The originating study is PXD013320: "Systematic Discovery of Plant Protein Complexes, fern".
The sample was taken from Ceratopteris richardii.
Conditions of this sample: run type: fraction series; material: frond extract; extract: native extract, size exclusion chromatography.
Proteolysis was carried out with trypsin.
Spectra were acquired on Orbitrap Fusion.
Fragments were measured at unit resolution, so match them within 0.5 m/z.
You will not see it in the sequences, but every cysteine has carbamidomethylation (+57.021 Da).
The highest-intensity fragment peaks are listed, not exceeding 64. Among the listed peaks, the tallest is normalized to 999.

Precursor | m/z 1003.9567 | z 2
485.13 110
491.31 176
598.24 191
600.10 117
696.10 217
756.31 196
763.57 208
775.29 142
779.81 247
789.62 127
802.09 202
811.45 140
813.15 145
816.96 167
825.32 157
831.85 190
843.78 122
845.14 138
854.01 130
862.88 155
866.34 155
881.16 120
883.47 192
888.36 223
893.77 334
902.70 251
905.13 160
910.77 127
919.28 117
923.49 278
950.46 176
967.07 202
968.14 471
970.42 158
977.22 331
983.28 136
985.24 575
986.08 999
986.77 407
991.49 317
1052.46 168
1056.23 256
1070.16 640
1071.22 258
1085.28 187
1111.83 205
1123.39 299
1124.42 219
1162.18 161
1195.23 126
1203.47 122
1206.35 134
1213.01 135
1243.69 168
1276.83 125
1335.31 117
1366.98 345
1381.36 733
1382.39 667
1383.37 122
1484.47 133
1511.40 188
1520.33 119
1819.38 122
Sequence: GYYIEPTIFGDVQDDM(ox)K, fairly confident
Formula: C90H131N19O31S; Calculated monoisotopic mass: 2005.8979 Da; Explained intensity: 24%; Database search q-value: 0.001; Neutral mass: 2005.899 Da
Fragment matches: 866.34 y7+, 893.77 y15++, 905.13 y8-H2O+, 919.28 b8-H2O+, 1070.16 y9+, 1071.22 y9+ 13C, 1123.39 b10-H2O+, 1124.42 b10-H2O+ 13C, 1381.36 y12+, 1382.39 y12+ 13C